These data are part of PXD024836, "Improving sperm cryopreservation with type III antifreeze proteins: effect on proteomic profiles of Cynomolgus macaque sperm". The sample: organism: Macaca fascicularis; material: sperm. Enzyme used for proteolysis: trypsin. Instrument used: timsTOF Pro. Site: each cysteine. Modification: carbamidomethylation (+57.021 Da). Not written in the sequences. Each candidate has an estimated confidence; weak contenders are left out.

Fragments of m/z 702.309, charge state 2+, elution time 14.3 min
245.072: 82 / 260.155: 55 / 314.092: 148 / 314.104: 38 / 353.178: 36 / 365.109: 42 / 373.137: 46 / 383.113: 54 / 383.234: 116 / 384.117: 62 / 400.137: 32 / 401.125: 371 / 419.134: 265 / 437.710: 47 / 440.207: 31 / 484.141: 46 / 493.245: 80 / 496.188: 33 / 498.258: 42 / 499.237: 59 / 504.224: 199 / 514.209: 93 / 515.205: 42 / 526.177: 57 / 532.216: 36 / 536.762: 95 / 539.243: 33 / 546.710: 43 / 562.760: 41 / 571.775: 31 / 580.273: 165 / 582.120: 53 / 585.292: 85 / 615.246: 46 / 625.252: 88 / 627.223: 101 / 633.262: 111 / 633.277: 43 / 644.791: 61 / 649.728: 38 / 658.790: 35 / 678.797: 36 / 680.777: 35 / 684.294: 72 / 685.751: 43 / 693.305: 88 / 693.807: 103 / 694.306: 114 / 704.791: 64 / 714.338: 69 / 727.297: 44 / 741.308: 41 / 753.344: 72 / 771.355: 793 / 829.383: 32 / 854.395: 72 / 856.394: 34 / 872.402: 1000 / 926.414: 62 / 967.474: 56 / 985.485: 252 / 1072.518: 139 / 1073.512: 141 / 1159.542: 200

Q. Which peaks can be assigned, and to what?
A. b2 245.072 | b3-18 314.092 | y3 383.234 | b4-18 401.125 | b4 419.134 | y9^2 493.245 | y4 498.258 | a5 504.224 | b5-18 514.209 | b5 532.216 | y10^2 536.762 | y11-17^2 571.775 | y11^2 580.273 | y5 585.292 | b6-18 615.246 | b6 633.277 | y12^2 644.791 | precursor-18^2 693.305 | precursor-17^2 693.807 | precursor-17^2 iso1 694.306 | y6 714.338 | y7-18 753.344 | y7 771.355 | y8-18 854.395 | y8 872.402 | y9-18 967.474 | y9 985.485 | y10 1072.518 | y10 iso1 1073.512 | y11 1159.542

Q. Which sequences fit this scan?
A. DESSLTGESDHVK
Match probability: 0.99
Also possible: -

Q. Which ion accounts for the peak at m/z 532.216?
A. The peak at m/z 532.216 is the ion b5, which here means the first 5 residues (DESSL), charge 1+.